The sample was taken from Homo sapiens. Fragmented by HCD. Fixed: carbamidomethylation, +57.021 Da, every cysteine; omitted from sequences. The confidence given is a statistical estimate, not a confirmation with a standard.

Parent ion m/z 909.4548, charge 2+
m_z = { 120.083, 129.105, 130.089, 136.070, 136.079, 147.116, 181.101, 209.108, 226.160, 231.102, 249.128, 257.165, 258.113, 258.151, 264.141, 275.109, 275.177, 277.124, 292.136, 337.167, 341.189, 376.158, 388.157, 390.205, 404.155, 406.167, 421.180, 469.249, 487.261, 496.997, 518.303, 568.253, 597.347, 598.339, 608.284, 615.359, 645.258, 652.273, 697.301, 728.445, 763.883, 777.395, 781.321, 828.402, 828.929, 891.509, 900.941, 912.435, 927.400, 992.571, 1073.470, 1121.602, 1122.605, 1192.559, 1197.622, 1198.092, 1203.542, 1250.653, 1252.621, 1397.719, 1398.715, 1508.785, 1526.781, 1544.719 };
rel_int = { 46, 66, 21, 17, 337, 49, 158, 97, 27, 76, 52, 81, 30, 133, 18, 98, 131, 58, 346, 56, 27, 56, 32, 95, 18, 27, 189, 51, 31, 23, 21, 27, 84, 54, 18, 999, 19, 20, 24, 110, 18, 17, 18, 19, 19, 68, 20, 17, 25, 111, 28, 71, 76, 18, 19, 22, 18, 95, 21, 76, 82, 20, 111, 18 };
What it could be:
1. YQEFEEAYILKEQK, probability 90%
Theoretical neutral mass: 1816.8883 Da
Mass error: +3.7 ppm
Share of listed intensity explained: 14%
Backbone bonds with an ion: 5 of 13
Order not shown by the fragments: Y1-Q2, A7-K14
Interpreted peaks: 992.571 y8 | 1526.781 y12 | 1250.653 y10 | 1398.715 y11 isotope | 1122.605 y9 isotope | 1397.719 y11 | 1121.602 y9 | 900.941 precursor-17^2+ | 763.883 y12^2+